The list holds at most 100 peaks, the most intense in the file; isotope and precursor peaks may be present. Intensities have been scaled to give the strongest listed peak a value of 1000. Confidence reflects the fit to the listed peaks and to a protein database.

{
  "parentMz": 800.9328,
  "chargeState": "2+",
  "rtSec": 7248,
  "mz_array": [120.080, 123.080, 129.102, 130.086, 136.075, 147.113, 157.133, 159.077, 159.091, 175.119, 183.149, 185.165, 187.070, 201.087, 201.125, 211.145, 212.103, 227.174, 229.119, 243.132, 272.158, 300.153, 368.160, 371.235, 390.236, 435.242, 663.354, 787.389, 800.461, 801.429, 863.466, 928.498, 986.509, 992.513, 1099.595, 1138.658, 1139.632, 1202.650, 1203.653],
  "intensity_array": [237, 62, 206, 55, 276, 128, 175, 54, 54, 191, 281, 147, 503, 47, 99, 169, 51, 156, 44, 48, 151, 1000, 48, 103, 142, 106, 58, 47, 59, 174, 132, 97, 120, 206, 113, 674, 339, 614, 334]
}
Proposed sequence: GELVPLETVLDM(+15.99)LR (99%)
Calculated mass: 1599.8542 Da
Precursor error: -2.0 ppm
Bonds covered: 8 of 13
Neutral mass: 1599.851 Da
Order taken from the database: G1-E2, P5-L6, T8-V9, L10-D11, M12-L13
Marked peaks:
m/z 300.15: b3
m/z 1202.65: y10
m/z 187.07: b2
m/z 1203.65: y10 13C
m/z 183.15: int. PL-CO
m/z 992.51: y8
m/z 175.12: y1
m/z 211.15: int. PL
m/z 272.16: a3
m/z 863.47: y7
m/z 435.24: y3
m/z 201.13: int. TV
m/z 663.35: y5
m/z 159.08: a2
m/z 229.12: int. LD

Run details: Sample species: Rattus norvegicus. The digestion used trypsin. The spectra were recorded on Q Exactive.